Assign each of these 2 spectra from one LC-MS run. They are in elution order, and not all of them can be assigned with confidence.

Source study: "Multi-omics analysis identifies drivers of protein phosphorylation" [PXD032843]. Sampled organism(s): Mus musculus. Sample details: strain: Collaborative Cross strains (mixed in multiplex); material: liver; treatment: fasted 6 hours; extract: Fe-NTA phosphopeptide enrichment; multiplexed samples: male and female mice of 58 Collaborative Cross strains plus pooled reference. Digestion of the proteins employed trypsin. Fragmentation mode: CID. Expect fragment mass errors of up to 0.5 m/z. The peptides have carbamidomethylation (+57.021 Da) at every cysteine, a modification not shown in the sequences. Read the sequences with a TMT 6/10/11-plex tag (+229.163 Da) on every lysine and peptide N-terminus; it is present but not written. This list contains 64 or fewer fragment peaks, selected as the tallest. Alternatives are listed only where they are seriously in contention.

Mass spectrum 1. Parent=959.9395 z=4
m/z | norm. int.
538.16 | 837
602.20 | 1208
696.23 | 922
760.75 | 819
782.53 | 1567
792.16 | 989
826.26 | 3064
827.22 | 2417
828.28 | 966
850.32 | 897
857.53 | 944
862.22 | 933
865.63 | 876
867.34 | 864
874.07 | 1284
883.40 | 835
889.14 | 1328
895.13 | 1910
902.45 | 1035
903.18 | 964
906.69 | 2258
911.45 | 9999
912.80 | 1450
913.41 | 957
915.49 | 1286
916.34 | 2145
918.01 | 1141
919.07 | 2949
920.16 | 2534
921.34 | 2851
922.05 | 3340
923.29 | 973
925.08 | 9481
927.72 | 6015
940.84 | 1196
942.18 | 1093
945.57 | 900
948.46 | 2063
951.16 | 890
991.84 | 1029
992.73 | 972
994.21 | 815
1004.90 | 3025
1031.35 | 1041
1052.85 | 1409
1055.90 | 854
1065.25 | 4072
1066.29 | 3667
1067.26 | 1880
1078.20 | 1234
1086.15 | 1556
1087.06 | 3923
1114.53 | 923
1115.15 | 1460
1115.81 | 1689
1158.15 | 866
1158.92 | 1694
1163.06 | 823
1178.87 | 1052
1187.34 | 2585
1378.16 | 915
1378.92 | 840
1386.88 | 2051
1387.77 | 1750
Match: not identified

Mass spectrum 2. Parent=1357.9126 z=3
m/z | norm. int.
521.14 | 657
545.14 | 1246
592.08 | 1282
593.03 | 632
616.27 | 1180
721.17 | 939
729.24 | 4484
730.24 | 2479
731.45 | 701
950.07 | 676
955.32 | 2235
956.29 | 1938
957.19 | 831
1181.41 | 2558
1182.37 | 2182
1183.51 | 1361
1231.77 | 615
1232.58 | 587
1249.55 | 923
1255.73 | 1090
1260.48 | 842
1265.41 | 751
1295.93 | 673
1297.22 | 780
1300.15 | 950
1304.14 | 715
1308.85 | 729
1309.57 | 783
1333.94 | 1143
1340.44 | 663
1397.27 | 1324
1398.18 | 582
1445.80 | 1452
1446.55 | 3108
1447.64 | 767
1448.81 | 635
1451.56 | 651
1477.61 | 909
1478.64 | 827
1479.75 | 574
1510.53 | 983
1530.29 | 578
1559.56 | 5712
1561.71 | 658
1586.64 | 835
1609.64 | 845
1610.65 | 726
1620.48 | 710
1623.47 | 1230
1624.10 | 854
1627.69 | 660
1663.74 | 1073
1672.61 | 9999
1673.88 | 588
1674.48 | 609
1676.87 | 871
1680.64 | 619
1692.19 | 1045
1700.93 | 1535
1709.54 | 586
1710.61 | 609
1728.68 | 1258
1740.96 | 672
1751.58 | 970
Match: VTDALPEPEPAGAMAAS[Phospho]EEGEEEEDEEDLEAMQSR at M+1 - 90%
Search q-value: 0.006
Assigned peaks:
521.14  y4
545.14  b3
592.08  y5
593.03  y5 M+1
616.27  b4
721.17  y6
729.24  b5
730.24  b5 M+1
955.32  b7
1181.41  b9
1182.37  b9 M+1
1231.77  y21²⁺
1260.48  b10-H2O
1297.22  y22²⁺
1397.27  y25²⁺
1445.80  y26²⁺
1451.56  y12
1477.61  b13
1478.64  b13 M+1
1510.53  y27²⁺
1561.71  b27²⁺
1623.47  y29²⁺
1709.54  y14
1710.61  y14 M+1